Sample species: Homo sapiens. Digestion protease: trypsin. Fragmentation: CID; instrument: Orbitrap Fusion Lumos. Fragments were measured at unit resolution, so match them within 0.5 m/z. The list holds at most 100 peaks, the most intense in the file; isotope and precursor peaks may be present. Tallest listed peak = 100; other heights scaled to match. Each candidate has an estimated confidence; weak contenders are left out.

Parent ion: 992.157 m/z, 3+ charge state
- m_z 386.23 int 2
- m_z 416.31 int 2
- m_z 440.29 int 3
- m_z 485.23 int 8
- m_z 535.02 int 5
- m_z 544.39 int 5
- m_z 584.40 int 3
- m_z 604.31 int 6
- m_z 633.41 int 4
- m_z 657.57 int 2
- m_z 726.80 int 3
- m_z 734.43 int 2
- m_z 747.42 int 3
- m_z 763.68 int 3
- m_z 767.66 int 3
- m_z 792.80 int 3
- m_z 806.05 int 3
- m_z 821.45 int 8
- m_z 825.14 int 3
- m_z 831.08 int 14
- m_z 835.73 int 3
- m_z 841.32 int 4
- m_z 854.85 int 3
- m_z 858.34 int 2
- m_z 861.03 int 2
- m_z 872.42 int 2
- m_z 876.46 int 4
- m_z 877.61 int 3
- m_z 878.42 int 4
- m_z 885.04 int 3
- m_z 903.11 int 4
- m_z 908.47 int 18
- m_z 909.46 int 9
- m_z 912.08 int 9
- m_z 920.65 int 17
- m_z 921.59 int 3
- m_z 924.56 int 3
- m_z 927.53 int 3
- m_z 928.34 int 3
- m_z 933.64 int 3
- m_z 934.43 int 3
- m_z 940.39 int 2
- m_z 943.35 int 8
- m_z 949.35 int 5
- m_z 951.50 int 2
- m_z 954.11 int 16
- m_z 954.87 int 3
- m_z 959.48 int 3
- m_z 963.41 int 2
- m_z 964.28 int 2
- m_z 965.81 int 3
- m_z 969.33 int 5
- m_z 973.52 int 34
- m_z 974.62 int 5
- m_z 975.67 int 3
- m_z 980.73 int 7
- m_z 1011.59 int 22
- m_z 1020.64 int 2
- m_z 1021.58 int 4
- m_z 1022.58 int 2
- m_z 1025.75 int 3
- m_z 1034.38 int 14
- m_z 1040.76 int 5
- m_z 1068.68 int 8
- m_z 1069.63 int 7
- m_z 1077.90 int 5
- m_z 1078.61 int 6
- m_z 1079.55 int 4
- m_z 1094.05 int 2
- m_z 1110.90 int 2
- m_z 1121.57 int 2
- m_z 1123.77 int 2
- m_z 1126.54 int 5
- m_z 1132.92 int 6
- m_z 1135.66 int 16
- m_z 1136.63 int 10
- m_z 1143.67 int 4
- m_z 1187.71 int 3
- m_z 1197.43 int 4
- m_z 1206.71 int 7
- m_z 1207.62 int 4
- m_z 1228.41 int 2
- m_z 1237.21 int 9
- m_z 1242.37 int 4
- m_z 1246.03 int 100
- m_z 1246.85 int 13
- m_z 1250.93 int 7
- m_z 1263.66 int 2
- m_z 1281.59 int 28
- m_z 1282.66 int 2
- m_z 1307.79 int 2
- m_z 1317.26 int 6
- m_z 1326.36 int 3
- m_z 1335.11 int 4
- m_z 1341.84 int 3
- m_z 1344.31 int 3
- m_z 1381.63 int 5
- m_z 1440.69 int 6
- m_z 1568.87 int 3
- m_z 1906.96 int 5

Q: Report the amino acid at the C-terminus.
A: It is arginine (R).

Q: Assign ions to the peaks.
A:
- b5, 485.23
- y6, 633.41
- y7, 734.43
- b13 2+, 806.05
- y8, 821.45
- y23 3+, 831.08
- b15 2+, 885.04
- y9, 908.47
- y9 isotope, 909.46
- b16 2+, 920.65
- y20 2+, 954.11
- y10, 1021.58
- y10 isotope, 1022.58
- b19 2+, 1034.38
- b8, 1068.68
- y11, 1078.61
- y11 isotope, 1079.55
- y12, 1135.66
- y12 isotope, 1136.63
- y13, 1206.71
- y13 isotope, 1207.62
- y23 2+, 1246.03
- y24 2+, 1281.59
- y20, 1906.96

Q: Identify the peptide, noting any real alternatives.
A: VNEAAPEK[+229.1629]PQDDSGTAGGISSTSASVNR
Confidence in the match: 99%

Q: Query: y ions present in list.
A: y6, y7, y8, y9, y10, y11, y12, y13, y20, y23 and y24.

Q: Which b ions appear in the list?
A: b5, b8, b13, b15, b16 and b19.